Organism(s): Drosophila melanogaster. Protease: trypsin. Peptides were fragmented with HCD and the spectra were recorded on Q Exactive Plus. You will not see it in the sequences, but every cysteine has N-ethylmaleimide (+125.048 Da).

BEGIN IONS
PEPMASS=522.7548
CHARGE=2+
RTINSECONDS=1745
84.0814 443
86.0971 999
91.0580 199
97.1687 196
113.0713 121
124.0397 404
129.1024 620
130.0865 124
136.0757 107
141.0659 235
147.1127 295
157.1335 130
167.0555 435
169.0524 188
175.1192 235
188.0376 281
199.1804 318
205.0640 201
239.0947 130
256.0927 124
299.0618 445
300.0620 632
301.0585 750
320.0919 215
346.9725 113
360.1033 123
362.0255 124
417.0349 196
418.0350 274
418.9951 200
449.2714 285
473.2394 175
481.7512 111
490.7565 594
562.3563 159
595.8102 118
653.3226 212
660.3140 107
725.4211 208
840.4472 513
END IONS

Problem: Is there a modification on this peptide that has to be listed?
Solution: Yes. To report: oxidation on M2.

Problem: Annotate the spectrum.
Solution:
* 147.1127 = y1
* 449.2714 = y4
* 562.3563 = y5
* 725.4211 = y6
* 840.4472 = y7
* 205.0640 = b2
* 320.0919 = b3
* 129.1024 = y1-H2O
* 130.0865 = y1-NH3
* 141.0659 = b2-CH4SO
* 256.0927 = b3-CH4SO
* 490.7565 = prec-CH4SO^2
* 84.0814 = K-NH3 immonium
* 86.0971 = L/I immonium
* 136.0757 = Y immonium

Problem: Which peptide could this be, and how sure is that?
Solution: GM(+15.99)DYLSSKK (prob. 99%)